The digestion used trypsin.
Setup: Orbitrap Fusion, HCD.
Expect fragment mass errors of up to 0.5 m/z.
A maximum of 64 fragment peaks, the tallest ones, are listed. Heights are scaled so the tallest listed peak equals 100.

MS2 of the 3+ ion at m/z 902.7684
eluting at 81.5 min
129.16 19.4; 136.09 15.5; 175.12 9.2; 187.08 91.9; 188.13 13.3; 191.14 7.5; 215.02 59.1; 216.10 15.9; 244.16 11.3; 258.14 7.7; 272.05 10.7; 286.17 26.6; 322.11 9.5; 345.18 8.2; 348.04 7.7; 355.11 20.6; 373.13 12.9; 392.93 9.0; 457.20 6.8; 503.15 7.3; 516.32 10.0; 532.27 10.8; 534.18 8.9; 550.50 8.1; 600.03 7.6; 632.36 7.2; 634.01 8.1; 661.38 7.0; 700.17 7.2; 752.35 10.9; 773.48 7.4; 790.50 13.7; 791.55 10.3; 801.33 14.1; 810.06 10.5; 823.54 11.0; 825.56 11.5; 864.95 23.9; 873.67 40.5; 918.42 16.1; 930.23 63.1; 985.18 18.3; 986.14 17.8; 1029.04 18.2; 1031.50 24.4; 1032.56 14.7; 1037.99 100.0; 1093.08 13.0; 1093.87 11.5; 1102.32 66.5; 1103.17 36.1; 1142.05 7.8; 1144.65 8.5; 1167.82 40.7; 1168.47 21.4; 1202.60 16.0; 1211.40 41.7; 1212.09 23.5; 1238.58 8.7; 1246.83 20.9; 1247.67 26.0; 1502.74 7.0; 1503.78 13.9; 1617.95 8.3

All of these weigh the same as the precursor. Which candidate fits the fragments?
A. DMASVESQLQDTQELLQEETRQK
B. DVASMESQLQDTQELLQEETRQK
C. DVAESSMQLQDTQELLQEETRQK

B, peptide DVASMESQLQDTQELLQEETRQK. A count of matched b and y ions gives 15 for A, 21 for B and 18 for C.

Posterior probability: 99%
Annotated peaks: 532.27: y4, 661.38: y5, 790.50: y6, 918.42: y7, 1031.50: y8, 516.32: y8^2, 1144.65: y9, 1502.74: y12, 752.35: y12^2, 1617.95: y13, 873.67: y14^2, 930.23: y15^2, 1037.99: y17^2, 1102.32: y18^2, 1167.82: y19^2, 1211.40: y20^2, 1246.83: y21^2, 215.02: b2, 286.17: b3, 373.13: b4, 985.18: y16-18^2, 1093.08: y18-18^2, 355.11: b4-18, 187.08: a2, 345.18: a4, 1032.56: y8 13C